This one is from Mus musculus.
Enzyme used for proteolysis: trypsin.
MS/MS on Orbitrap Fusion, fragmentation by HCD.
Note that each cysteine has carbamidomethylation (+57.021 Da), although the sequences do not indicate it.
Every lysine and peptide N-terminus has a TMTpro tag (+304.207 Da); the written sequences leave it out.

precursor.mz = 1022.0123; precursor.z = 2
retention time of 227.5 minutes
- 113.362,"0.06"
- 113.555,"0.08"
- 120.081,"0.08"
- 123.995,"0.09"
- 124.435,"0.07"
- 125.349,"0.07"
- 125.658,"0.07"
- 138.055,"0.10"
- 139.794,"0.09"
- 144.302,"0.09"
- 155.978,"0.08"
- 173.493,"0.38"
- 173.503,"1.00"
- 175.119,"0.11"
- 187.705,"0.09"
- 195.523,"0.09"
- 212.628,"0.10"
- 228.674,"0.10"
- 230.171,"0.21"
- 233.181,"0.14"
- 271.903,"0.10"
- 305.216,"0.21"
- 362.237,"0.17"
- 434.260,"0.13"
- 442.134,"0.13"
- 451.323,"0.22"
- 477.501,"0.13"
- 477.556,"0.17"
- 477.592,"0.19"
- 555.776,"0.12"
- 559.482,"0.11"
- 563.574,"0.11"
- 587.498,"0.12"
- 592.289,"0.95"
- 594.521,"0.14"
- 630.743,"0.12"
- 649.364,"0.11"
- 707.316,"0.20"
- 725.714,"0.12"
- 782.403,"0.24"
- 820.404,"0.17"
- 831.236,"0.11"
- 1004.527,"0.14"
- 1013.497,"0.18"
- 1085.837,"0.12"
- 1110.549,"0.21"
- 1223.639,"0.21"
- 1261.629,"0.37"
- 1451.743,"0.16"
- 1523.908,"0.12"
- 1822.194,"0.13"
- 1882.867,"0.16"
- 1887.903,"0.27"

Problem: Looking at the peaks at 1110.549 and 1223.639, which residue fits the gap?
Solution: Here the gap is 113.090, a match for leucine or isoleucine (L/I) with its residue mass of 113.084.

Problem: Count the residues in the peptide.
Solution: Number of residues: 16.

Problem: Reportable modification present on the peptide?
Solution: None to report.

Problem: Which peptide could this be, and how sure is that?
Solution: {"GFGTDEQAIIDCLGSR": 0.99}

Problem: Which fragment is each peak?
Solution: y1 (175.119); y5 (592.289); y6 (707.316); y7 (820.404); y9 (1004.527); y11 (1261.629); b1 (362.237); b5 (782.403); b8 (1110.549); b9 (1223.639); b11 (1451.743); b4-H2O (649.364); precursor-NH3++ (1013.497); immonium F (120.081); cleaved tag (305.216)

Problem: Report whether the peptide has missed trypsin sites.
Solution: It has none.